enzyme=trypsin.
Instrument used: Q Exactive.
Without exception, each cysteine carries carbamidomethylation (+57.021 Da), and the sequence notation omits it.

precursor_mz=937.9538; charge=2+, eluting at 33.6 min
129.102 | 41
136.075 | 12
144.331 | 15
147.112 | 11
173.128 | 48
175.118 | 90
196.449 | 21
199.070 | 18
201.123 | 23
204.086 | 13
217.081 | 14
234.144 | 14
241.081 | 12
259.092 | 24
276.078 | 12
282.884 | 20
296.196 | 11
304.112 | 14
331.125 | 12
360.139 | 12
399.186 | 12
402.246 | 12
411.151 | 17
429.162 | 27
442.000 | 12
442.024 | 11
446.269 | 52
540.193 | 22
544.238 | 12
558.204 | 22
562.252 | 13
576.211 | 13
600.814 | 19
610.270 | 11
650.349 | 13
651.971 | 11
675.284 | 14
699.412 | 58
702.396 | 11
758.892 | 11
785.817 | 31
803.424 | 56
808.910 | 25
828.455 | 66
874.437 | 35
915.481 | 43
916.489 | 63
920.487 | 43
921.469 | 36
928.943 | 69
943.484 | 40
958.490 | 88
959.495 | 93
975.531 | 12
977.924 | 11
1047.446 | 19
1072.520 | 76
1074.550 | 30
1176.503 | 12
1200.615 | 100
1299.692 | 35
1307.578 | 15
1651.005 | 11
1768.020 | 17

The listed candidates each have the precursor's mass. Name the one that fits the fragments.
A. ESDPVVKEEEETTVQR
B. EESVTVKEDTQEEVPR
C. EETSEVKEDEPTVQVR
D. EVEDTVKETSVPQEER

The answer is C.

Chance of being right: 99%
Ion assignments:
175.118,y1
402.246,y3
699.412,y6
828.455,y7
943.484,y8
1072.520,y9
1200.615,y10
600.814,y10(2+)
1299.692,y11
650.349,y11(2+)
808.910,y14(2+)
259.092,b2
360.139,b3
576.211,b5
675.284,b6
1047.446,b9
1176.503,b10
241.081,b2-H2O
429.162,b4-H2O
558.204,b5-H2O
928.943,p-H2O(2+)
173.128,int(TV-CO)
199.070,int(SE-H2O)
201.123,int(TV)
217.081,int(SE)